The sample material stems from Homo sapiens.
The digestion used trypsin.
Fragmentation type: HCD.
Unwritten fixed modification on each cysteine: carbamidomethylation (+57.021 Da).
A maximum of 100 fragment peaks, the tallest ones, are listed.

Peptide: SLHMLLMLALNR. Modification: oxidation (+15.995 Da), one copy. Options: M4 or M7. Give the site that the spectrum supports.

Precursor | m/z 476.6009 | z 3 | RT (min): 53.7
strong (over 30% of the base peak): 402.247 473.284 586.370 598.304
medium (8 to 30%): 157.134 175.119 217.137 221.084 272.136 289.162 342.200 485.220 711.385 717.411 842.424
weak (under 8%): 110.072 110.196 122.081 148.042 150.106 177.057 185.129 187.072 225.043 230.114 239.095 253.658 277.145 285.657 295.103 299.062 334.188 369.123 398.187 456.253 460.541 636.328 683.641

Judged by b5+ at 598.304, b6+ at 711.385 and y6+ at 717.411, the fit is to M4 and not to M7. The site is M4: SLHM[+15.9949]LLMLALNR.

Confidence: 0.99
Ion assignments:
* 473.284 = y4+
* 586.370 = y5+
* 402.247 = y3+
* 598.304 = b5+
* 717.411 = y6+
* 175.119 = y1+
* 289.162 = y2+
* 711.385 = b6+
* 272.136 = y2-NH3+
* 157.134 = LA-CO internal
* 842.424 = b7+
* 485.220 = b4+
* 456.253 = y4-NH3+
* 110.072 = imm. H
* 185.129 = LA internal
* 398.187 = LHM[+15.9949] internal